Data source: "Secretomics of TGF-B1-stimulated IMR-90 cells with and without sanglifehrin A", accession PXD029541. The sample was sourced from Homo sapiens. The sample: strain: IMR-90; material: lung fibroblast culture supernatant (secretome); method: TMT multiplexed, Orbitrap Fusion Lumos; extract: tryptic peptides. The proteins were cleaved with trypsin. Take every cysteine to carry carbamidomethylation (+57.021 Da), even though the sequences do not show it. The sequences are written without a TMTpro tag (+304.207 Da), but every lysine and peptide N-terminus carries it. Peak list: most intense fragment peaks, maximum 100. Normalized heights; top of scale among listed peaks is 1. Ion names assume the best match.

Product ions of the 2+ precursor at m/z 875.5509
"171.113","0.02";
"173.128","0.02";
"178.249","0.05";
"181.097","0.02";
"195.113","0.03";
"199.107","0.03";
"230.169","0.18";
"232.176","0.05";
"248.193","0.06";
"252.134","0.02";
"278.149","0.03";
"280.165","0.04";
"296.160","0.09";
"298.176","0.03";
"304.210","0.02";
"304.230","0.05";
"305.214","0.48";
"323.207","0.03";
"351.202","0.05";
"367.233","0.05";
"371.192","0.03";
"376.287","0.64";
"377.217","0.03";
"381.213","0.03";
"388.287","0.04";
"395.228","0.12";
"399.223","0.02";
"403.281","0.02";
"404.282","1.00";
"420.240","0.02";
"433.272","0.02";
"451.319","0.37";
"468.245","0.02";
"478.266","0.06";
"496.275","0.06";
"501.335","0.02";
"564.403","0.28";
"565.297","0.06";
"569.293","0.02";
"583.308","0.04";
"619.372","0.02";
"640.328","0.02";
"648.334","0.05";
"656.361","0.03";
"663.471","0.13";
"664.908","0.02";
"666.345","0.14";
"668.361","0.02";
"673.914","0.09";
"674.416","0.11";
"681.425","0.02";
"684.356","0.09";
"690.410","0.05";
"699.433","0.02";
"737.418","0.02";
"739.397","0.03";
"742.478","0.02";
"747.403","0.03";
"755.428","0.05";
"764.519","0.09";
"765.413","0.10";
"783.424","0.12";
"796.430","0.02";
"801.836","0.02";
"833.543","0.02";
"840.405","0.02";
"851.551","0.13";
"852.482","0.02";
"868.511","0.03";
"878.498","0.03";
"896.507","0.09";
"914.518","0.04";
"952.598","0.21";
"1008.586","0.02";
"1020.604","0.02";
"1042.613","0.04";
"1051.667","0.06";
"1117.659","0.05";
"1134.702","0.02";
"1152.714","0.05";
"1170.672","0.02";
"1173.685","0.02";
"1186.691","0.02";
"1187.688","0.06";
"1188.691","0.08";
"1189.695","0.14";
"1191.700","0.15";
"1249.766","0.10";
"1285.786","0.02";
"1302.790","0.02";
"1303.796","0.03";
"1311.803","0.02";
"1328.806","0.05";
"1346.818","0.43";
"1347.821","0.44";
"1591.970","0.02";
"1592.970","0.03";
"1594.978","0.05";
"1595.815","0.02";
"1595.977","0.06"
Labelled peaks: 451.319 y1 +K, 564.403 y2 +L, 663.471 y3 +V, 764.519 y4 +T, 851.551 y5 +S, 952.598 y6 +T, 1051.667 y7 +V, 1152.714 y8 +T, 1249.766 y9 +P, 1346.818 y10 +P, 673.914 y10(2+), 404.282 b1 +V, 501.335 b2 +P, 699.433 b4 +PT, 1186.691 b9, 833.543 y5-H2O, 1134.702 y8-H2O, 1328.806 y10-H2O, 664.908 y10-H2O(2+), 681.425 b4-H2O, 376.287 a1, 171.113 int(PT-CO), 181.097 int(PT-H2O), 195.113 int(PP), 199.107 int(PT), 278.149 int(PPT-H2O), 280.165 int(PTV-H2O), 296.160 int(PPT), 298.176 int(PTV), 395.228 int(PPTV), 399.223 int(PTVT), 496.275 int(PPTVT), 583.308 int(PPTVTS), 305.214 cleaved tag, 674.416 y10(2+) isotope, 1347.821 y10 isotope
Suggested sequence: VPPTVTSTVLK [confident, 99%]
Mods: only the fixed ones | Elemental formula: C68[13C]14H142N14[15N]4O22 | Mass error: -1.4 ppm | Matched intensity: 65% | Bonds covered: 10 of 10 | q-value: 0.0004 | From protein: Collagen alpha-1(XII) chain (COL12A1, Q99715) | Species: Homo sapiens | Order not shown by the fragments: none